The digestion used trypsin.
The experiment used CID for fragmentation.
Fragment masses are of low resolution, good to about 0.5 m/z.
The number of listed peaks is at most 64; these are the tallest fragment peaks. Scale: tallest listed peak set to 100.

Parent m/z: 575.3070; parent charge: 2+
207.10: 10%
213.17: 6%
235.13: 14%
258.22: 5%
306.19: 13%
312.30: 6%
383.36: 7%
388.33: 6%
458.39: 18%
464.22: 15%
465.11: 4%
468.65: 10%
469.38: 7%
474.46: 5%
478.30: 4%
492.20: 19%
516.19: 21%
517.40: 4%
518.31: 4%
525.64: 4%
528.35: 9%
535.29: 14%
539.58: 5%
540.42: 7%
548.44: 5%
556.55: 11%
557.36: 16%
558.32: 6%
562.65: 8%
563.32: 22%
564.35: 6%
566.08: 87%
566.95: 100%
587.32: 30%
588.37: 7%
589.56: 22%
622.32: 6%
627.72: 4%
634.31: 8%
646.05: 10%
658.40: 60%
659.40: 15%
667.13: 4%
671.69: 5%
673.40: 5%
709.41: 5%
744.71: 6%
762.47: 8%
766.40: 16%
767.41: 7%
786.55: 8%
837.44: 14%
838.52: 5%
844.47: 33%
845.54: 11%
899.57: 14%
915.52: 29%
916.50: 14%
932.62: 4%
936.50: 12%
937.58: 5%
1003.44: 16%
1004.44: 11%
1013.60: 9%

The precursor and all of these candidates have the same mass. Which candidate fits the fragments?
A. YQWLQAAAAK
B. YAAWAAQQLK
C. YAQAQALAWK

Best fit: B

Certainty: 0.99
Interpreted peaks: 207.10 [a2] | 235.13 [b2] | 306.19 [b3] | 388.33 [y3] | 458.39 [y8^2] | 464.22 [a4] | 492.20 [b4] | 516.19 [y4] | 535.29 [a5] | 563.32 [b5] | 564.35 [b5 isotope] | 566.08 [parent-H2O^2] | 587.32 [y5] | 588.37 [y5 isotope] | 634.31 [b6] | 658.40 [y6] | 659.40 [y6 isotope] | 762.47 [b7] | 844.47 [y7] | 845.54 [y7 isotope] | 915.52 [y8] | 916.50 [y8 isotope] | 1003.44 [b9] | 1004.44 [b9 isotope]